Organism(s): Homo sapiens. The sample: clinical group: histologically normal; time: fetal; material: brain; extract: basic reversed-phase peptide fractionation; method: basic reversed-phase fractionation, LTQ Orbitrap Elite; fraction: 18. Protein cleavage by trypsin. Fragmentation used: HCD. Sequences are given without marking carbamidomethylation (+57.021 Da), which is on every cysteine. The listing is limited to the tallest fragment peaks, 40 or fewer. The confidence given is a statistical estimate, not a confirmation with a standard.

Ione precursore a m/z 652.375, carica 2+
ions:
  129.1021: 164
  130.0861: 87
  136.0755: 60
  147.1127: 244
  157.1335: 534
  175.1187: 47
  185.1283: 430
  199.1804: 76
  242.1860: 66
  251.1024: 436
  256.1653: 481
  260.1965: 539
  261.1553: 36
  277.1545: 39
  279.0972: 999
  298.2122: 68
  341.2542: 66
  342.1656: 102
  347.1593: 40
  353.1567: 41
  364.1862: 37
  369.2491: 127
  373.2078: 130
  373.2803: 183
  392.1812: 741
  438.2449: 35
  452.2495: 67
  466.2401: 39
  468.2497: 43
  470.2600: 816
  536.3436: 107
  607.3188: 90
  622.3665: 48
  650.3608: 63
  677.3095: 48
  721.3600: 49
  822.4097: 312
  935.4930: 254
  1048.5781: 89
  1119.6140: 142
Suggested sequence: AIALITNHPPEK (99%)
Modified residues: none; Theoretical neutral mass: 1302.7296 Da; Intensity explained: 54%; Backbone bonds with an ion: 9 of 11; Protein match: Arylsulfatase B (ARSB, P15848); Residues: 219-230; Neutral mass: 1302.735 Da; Order not shown by the fragments: A1-I2, P10-E11
Ion assignments:
- 470.26: y4
- 157.13: a2
- 256.17: b3
- 185.13: b2
- 822.41: y7
- 935.49: y8
- 147.11: y1
- 129.10: y1-H2O
- 1119.61: y10
- 373.21: y3
- 369.25: b4
- 607.32: y5
- 1048.58: y9
- 130.09: y1-NH3
- 298.21: internal IAL
- 452.25: y4-H2O
- 341.25: a4
- 721.36: y6
- 468.25: y8^2+
- 353.16: internal TNH
- 466.24: internal ITNH